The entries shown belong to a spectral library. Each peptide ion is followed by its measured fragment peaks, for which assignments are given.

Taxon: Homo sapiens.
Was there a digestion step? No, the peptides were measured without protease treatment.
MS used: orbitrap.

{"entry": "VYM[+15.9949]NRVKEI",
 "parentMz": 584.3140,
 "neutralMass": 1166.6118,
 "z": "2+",
 "mz": [84.0450, 84.0812, 86.0971, 101.0711, 102.0552, 110.0710, 120.0811, 129.1023, 130.0857, 132.1021, 136.0755, 147.1129, 165.0539, 176.1070, 182.0806, 197.1282, 220.2902, 221.1281, 231.1131, 235.1437, 240.1324, 242.1485, 243.1334, 249.1232, 258.1438, 263.1393, 275.1707, 387.1407, 388.2552, 389.2404, 454.2374, 463.7054, 469.2317, 472.7656, 478.2453, 498.3145, 509.7624, 552.8126, 567.2961, 574.3199, 576.7920, 581.3474, 645.3461, 680.3159, 682.3066, 689.3466, 758.4535, 779.3898, 792.4009, 796.4169, 803.3856, 808.4149, 841.4901, 843.4878, 862.4071, 905.4849, 907.4751, 918.4123, 972.5234, 1004.5469, 1019.4478, 1036.5288, 1068.5443, 1103.6144],
 "ab": [18, 33, 55, 5, 12, 17, 88, 52, 5, 5, 100, 5, 6, 33, 16, 18, 6, 31, 7, 75, 6, 5, 37, 11, 7, 20, 6, 4, 8, 6, 4, 11, 7, 5, 8, 5, 4, 6, 6, 20, 4, 6, 15, 12, 5, 5, 21, 11, 5, 9, 14, 8, 75, 33, 9, 55, 25, 39, 32, 51, 19, 60, 61, 27],
 "assignment": ["immonium E-H2O", "immonium K-NH3", "immonium L/I", "", "immonium E", "", "", "", "", "y1", "immonium Y", "", "", "", "", "", "", "", "", "a2", "internal-KE-H2O", "", "y2-H2O", "", "internal-KE", "b2", "", "", "", "y3", "b7++", "", "", "", "", "internal-NRVK", "b8-H2O++", "", "", "", "", "", "", "b5", "", "", "y6", "b6", "", "", "", "", "y7-CH4SO", "b7-CH4SO", "", "y7", "b7", "", "b8-CH4SO", "y8-CH4SO", "", "b8", "y8", ""]}
Probability: 99%

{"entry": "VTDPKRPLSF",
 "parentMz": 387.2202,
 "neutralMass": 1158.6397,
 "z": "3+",
 "mz": [84.0437, 84.0813, 86.0966, 107.0492, 110.0713, 112.0869, 120.0808, 128.1068, 129.1020, 132.1018, 136.0757, 144.1013, 165.0544, 166.0860, 171.0763, 171.1491, 173.1280, 182.0811, 183.1125, 183.1491, 189.0863, 199.1438, 201.1232, 207.1123, 211.1432, 217.0814, 218.4230, 226.1552, 233.1639, 235.1430, 245.1375, 246.1414, 249.1583, 253.1178, 257.1232, 296.6996, 298.1393, 316.1474, 326.2183, 343.1717, 349.2201, 382.2554, 399.7518, 463.2548, 529.3424, 530.7919, 564.3961, 582.3703, 592.3932, 619.3562, 633.4198, 651.4282, 661.4142, 679.4248, 697.4332, 747.4495, 785.3109, 826.4899, 844.5004, 965.5282, 1159.6404],
 "ab": [2, 10, 15, 1, 3, 1, 30, 3, 14, 1, 14, 3, 3, 19, 3, 4, 5, 3, 10, 2, 3, 3, 4, 1, 2, 4, 1, 3, 1, 1, 1, 9, 1, 7, 2, 3, 11, 3, 2, 1, 6, 5, 3, 3, 1, 5, 11, 2, 7, 12, 3, 1, 10, 18, 3, 21, 2, 6, 100, 2, 17],
 "assignment": ["", "immonium K-NH3", "immonium L/I", "", "", "immonium R-NH3", "immonium F", "", "", "", "", "", "", "y1", "", "", "a2", "", "b2-H2O", "internal-PL-CO", "internal-TD-CO", "", "b2", "", "internal-PL", "internal-TD", "", "internal-PK", "", "", "", "", "", "y2", "", "", "b3-H2O", "b3", "", "", "", "internal-PKR", "", "y4", "", "y9++", "", "", "internal-PKRPL", "y5", "", "", "", "internal-PKRPLS", "", "y6", "", "y7-H2O", "y7", "", "parent"]}
Probability: 99%

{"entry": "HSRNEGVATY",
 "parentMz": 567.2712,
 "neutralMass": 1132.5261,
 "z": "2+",
 "mz": [110.0713, 136.0751, 145.0972, 165.0548, 173.0917, 182.0811, 225.0978, 237.1213, 265.1174, 283.1282, 336.1538, 454.7268, 558.7582, 624.2823, 681.3013, 714.3447, 752.3763, 763.3390, 780.3743, 823.4122, 851.4125, 908.4362, 934.4509, 935.4296, 952.4592, 978.4533, 996.4772, 1033.5535, 1115.5303, 1132.6244, 1133.5507],
 "ab": [20, 9, 3, 7, 10, 26, 3, 2, 4, 30, 4, 3, 1, 6, 45, 1, 68, 1, 86, 24, 100, 3, 28, 2, 18, 1, 15, 13, 6, 54, 6],
 "assignment": ["immonium H", "immonium Y", "internal-AT-CO", "", "internal-AT", "y1", "b2", "", "y2-H2O", "y2", "y3-H2O", "", "parent-NH3++", "b5", "b6", "", "a7", "", "b7", "a8", "b8", "", "b9-H2O", "b9-NH3", "b9", "", "y9", "", "", "", ""]}
Probability: 99%

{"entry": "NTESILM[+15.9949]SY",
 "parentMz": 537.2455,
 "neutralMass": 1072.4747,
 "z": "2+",
 "mz": [84.0445, 86.0971, 87.0557, 88.0395, 102.0549, 104.0531, 110.0715, 120.0810, 129.1014, 136.0757, 143.0820, 165.0546, 166.0857, 167.0550, 171.0763, 173.1276, 180.1019, 182.0813, 187.1444, 188.1029, 197.1277, 198.0865, 199.0707, 201.1237, 207.0802, 215.1385, 216.0977, 218.2140, 223.1078, 235.0743, 251.1022, 261.1264, 269.1127, 299.0619, 300.1158, 312.1551, 327.1287, 328.1119, 330.1646, 334.1388, 348.1581, 395.1850, 398.1400, 413.1983, 414.1596, 416.1479, 423.1887, 425.2410, 432.1708, 465.2259, 499.2476, 509.2342, 511.2219, 527.2432, 529.2401, 545.2601, 599.1202, 622.3197, 623.2936, 640.3333, 641.3149, 658.3350, 911.5603, 1073.4866],
 "ab": [3, 84, 13, 10, 9, 4, 8, 23, 3, 77, 17, 27, 9, 3, 18, 3, 20, 100, 5, 32, 3, 9, 7, 5, 5, 4, 43, 12, 22, 15, 21, 25, 67, 11, 9, 11, 9, 4, 4, 5, 5, 5, 25, 7, 32, 18, 3, 3, 10, 4, 4, 9, 9, 33, 3, 8, 19, 5, 5, 18, 24, 4, 3, 12],
 "assignment": ["immonium E-H2O", "immonium L/I", "a1", "", "immonium E", "immonium M", "", "", "", "immonium Y", "", "", "", "", "", "internal-SI-CO", "", "y1", "", "a2", "", "b2-H2O", "b2-NH3", "internal-SI", "internal-M[+15.9949]S-CO", "", "b2", "", "", "internal-M[+15.9949]S", "y2-H2O", "internal-LM[+15.9949]", "y2", "", "", "internal-ESI-H2O", "b3-H2O", "b3-NH3", "internal-ESI", "", "internal-LM[+15.9949]S", "", "y3-H2O", "", "b4-H2O", "y3", "", "", "b4", "", "", "", "y4-H2O", "b5-H2O", "y4", "b5", "", "", "", "b6-H2O", "b6-NH3", "b6", "", "parent"]}
Probability: 99%